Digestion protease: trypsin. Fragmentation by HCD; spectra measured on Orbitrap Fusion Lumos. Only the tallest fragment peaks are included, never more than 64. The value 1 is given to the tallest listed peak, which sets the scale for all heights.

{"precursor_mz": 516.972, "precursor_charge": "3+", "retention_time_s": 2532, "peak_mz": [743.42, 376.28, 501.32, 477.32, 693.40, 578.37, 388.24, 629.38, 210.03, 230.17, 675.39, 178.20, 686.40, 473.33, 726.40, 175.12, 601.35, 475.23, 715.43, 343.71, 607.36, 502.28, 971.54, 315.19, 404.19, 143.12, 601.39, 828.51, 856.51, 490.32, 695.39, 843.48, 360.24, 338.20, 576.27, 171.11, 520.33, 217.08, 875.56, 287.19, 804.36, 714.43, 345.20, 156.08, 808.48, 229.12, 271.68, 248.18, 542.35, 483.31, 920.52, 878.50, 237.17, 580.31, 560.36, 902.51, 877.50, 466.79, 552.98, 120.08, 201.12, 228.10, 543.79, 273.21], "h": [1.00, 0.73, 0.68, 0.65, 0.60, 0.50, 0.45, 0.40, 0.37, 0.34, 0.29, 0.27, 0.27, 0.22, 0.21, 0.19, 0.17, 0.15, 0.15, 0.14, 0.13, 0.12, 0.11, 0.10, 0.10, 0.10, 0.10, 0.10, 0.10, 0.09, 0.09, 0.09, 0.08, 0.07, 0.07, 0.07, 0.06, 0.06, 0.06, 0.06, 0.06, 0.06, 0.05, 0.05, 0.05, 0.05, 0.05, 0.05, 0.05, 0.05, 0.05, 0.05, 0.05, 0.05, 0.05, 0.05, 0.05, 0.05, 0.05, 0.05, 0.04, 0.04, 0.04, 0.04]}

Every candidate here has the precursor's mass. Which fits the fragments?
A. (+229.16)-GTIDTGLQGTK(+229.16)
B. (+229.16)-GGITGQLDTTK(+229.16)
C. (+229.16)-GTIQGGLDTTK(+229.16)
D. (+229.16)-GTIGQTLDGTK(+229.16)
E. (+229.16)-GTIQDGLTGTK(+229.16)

Answer: C
Matched b and y ions per candidate: 5 for A, 8 for B, 13 for C, 6 for D and 7 for E.

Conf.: secure
Fragment assignments: y_1 = 376.28, y_2 = 477.32, y_3 = 578.37, y_4 = 693.40, y_7 = 920.52, b_1 = 287.19, b_2 = 388.24, b_3 = 501.32, b_4 = 629.38, b_5 = 686.40, b_6 = 743.42, b_7 = 856.51, b_8 = 971.54, y_3-H2O = 560.36, y_4-H2O = 675.39, y_4-H2O(2+) = 338.20, y_7-H2O = 902.51, b_3-H2O = 483.31, b_6-NH3 = 726.40, a_2 = 360.24, a_3 = 473.33, a_4 = 601.39, a_6 = 715.43, a_7 = 828.51, GL-CO internal = 143.12, GL internal = 171.11, LD-CO internal = 201.12, DT internal = 217.08, LD internal = 229.12, tag ion = 230.17